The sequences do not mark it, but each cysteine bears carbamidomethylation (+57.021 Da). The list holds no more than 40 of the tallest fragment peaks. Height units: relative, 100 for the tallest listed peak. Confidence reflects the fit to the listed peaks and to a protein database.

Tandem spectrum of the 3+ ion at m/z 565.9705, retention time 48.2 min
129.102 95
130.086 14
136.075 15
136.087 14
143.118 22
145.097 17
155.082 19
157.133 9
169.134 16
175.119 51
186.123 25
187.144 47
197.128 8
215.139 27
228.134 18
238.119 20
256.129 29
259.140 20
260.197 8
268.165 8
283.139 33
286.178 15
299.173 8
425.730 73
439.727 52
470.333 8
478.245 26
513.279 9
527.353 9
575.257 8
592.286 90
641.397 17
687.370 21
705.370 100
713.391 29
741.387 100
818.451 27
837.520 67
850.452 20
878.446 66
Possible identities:
#1 AGEVRVEHLLNAMTR [very strong]
Formula: C71H122N24O22S; Calculated mass: 1694.8886 Da; Mass error: +0.6 ppm; Intensity explained: 50%; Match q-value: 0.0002; Protein match: Clp domain-containing protein (HYPDE_28588, N0B5B3); Observed mass: 1694.890 Da; Residues the ladder does not order: A1-R5, V6-E7, A12-T14
Peak assignments:
- 175.119: y1
- 228.134: int. LN
- 259.140: y2-NH3
- 299.173: int. LNA
- 439.727: b8(2+)
- 478.245: y4
- 513.279: b5
- 575.257: y5-NH3
- 592.286: y5
- 705.370: y6
- 713.391: a7
- 741.387: b7
- 818.451: y7
- 850.452: a8
- 878.446: b8

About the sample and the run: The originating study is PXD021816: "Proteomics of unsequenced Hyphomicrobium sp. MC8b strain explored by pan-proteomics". Taxonomy: Hyphomicrobium sp. MC8b. Conditions of this sample: strain: MC8b; material: cells; medium: mineral minimal medium; time: exponential phase; genome: PRJEB40967. Proteins were cut into peptides with trypsin. The spectra were recorded on Q Exactive HF.